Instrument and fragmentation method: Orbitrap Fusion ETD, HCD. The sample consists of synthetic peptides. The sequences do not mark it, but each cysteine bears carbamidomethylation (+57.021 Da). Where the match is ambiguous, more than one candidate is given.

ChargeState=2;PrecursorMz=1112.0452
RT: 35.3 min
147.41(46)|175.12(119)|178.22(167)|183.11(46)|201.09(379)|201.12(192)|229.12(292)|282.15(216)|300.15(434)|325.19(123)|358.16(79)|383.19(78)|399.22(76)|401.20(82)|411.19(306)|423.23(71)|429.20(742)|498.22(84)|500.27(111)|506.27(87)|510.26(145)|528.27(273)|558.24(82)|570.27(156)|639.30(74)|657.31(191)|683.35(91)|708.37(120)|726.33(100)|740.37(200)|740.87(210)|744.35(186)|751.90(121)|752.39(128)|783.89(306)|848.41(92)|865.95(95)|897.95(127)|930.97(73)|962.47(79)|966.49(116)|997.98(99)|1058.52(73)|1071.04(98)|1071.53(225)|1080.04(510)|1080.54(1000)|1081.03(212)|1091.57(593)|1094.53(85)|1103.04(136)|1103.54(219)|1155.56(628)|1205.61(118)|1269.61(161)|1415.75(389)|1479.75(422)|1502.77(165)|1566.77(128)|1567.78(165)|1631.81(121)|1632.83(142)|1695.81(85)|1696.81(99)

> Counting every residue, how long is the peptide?
19 residues long.

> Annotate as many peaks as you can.
175.12 [y1]; 201.09 [internal-AE]; 201.12 [a2]; 229.12 [b2]; 282.15 [b3-H2O]; 300.15 [b3]; 325.19 [internal-PLN]; 358.16 [internal-EVE]; 399.22 [internal-VAEV]; 401.20 [a4]; 411.19 [b4-H2O]; 423.23 [y3]; 429.20 [b4]; 500.27 [a5]; 506.27 [y4-CH4SO]; 510.26 [b5-H2O]; 528.27 [b5]; 570.27 [y4]; 639.30 [b6-H2O]; 657.31 [b6]; 683.35 [y5]; 708.37 [y12-CH4SO 2+]; 726.33 [b7-H2O]; 740.37 [y12 2+]; 740.87 [y12 2+ isotope]; 744.35 [b7]; 751.90 [y13-CH4SO 2+]; 752.39 [y13-CH4SO 2+ isotope]; 783.89 [y13 2+]; 848.41 [y14 2+]; 865.95 [y15-CH4SO 2+]; 897.95 [y15 2+]; 962.47 [y16 2+]; 997.98 [y17 2+]; 1058.52 [y8]; 1080.04 [precursor-CH4SO 2+]; 1080.54 [precursor-CH4SO 2+ isotope]; 1091.57 [y9-CH4SO]; 1103.04 [precursor-H2O 2+]; 1103.54 [precursor-NH3 2+]; 1155.56 [y9]; 1205.61 [y10-CH4SO]; 1269.61 [y10]; 1415.75 [y12-CH4SO]; 1479.75 [y12]; 1502.77 [y13-CH4SO]; 1566.77 [y13]; 1567.78 [y13 isotope]; 1631.81 [y14-CH4SO]; 1632.83 [y14-CH4SO isotope]; 1695.81 [y14]; 1696.81 [y14 isotope]

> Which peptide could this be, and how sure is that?
EVAEVESPLNPSCKIM(ox)TFR, almost certain